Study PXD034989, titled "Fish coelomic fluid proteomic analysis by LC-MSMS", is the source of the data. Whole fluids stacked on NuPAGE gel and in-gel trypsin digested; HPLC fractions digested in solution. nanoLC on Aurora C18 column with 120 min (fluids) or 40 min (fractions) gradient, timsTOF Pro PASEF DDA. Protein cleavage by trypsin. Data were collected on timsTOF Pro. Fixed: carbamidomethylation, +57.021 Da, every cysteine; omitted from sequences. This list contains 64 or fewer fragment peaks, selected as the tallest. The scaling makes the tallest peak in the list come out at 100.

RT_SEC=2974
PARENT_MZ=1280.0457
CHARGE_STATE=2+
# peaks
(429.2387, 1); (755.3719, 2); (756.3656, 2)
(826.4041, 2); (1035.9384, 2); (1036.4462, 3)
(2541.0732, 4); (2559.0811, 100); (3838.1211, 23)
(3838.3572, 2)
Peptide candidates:
1) WSNTPQCIDENDCIAPDNPNAK: possible
Neutral mass: 2558.077 Da
Fragment ions: 429.2387: y(4), 755.3719: y(7), 826.4041: y(8), 1035.9384: y(18)++, 1036.4462: y(18)++ M+1, 2559.0811: prec